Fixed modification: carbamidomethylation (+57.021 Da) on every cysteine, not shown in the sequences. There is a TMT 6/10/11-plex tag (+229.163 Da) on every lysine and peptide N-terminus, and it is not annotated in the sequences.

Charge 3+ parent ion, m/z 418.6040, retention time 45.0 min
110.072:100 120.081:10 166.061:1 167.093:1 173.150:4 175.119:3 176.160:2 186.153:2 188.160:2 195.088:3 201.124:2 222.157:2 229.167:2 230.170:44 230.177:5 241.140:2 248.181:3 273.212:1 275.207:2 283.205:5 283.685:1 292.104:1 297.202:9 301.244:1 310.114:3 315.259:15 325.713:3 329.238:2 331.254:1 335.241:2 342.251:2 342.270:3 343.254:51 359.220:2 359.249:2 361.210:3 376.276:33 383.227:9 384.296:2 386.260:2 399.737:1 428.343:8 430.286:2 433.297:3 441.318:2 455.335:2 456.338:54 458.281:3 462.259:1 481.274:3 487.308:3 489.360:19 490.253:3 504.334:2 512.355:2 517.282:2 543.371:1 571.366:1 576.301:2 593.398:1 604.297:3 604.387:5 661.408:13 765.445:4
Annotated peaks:
m/z 110.072: imm H
m/z 167.093: int. HG-CO
m/z 195.088: int. HG
m/z 230.170: whole tag
m/z 297.202: b3++
m/z 310.114: int. HGD
m/z 315.259: a1
m/z 325.713: b4++
m/z 343.254: b1
m/z 359.249: y1-NH3
m/z 376.276: y1
m/z 383.227: b5++
m/z 399.737: y5++
m/z 428.343: a2
m/z 456.338: b2
m/z 489.360: y2
m/z 593.398: b3
m/z 604.387: y3
m/z 661.408: y4
m/z 765.445: b5
Top candidate: LLHGDIK (favoured, 65%); else IIHGDIK (outside chance, 30%)
Measured neutral mass: 1252.790 Da

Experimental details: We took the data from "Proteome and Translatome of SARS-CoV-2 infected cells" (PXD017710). The sample analysed here came from Homo sapiens. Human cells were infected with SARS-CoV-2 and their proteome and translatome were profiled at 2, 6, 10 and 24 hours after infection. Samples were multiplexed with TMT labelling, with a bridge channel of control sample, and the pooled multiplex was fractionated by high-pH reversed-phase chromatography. Conditions of this sample: run type: fraction series; material: cells; fraction: 5. The proteins had been digested by trypsin. The instrument in this experiment was Q Exactive HF; ions were fragmented by HCD.